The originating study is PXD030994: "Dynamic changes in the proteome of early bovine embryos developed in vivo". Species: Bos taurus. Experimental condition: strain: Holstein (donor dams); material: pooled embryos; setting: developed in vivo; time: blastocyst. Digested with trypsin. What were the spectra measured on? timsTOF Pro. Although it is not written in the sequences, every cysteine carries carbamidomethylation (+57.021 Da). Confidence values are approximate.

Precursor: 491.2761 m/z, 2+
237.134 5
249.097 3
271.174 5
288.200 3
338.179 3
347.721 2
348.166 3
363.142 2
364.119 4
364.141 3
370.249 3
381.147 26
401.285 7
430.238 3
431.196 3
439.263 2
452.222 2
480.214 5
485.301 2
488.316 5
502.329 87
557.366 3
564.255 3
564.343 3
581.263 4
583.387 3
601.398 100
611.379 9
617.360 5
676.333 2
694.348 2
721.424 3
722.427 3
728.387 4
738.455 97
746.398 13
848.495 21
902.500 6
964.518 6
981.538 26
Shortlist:
- DQHVTIIR [99%]
Mods: none
Molecular formula: C42H72N14O13
Calculated mass: 980.5403 Da
Matched intensity: 83%
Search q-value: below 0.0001
Protein match: Metalloendopeptidase (TLL2, F1MF35)
Organism: Bos taurus
Precursor neutral mass: 980.538 Da
Marked peaks: 237.13 is internal HV, 271.17 is y_2-NH3, 288.20 is y_2, 338.18 is internal HVT, 363.14 is b_3-H2O, 364.12 is b_3-NH3, 381.15 is b_3, 401.29 is y_3, 452.22 is a_4, 480.21 is b_4, 485.30 is y_4-NH3, 502.33 is y_4, 581.26 is b_5, 583.39 is y_5-H2O, 601.40 is y_5, 676.33 is b_6-H2O, 694.35 is b_6, 721.42 is y_6-NH3, 738.46 is y_6, 848.50 is y_7-H2O, 981.54 is prec